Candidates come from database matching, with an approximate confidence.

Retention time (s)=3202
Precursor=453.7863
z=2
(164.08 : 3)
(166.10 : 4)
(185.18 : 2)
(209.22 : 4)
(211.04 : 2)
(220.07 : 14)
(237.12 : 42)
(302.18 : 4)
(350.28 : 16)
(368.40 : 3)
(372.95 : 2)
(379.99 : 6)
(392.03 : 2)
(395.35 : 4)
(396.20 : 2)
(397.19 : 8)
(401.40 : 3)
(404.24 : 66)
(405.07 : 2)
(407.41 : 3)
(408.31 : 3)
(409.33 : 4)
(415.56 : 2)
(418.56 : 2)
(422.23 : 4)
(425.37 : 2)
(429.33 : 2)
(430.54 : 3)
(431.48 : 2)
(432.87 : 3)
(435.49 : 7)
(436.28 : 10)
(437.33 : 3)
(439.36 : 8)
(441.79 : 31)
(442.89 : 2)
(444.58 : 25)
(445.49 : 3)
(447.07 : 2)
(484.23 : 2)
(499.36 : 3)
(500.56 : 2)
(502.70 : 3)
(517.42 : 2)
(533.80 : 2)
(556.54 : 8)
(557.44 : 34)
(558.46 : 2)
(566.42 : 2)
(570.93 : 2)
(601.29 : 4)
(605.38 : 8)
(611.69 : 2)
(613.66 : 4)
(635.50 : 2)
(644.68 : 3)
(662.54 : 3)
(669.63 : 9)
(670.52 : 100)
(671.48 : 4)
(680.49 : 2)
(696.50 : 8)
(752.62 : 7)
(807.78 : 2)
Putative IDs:
#1 VHIGVVFK(+8)	firm, 99%
Modified residues: a heavy SILAC label on K8 | Calculated mass: 905.5578 Da | Error: +0.2 ppm | Intensity explained: 63% | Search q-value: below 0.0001 | Organism: Staphylococcus aureus | Observed mass: 905.558 Da
Peak assignments:
mz,ion
302.18,y2+
401.40,y3+
557.44,y5+
670.52,y6+
404.24,y7++
237.12,b2+
350.28,b3+
407.41,b4+
605.38,b6+
752.62,b7+
220.07,b2-NH3+
209.22,a2+
444.58,p-H2O++
558.46,y5+ iso1
671.48,y6+ iso1

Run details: The origin of the sample is Staphylococcus aureus subsp. aureus str. Newman. Peptides were produced with trypsin as the protease. Frag. method: CID. MS2 resolution: low (0.5 m/z tolerance).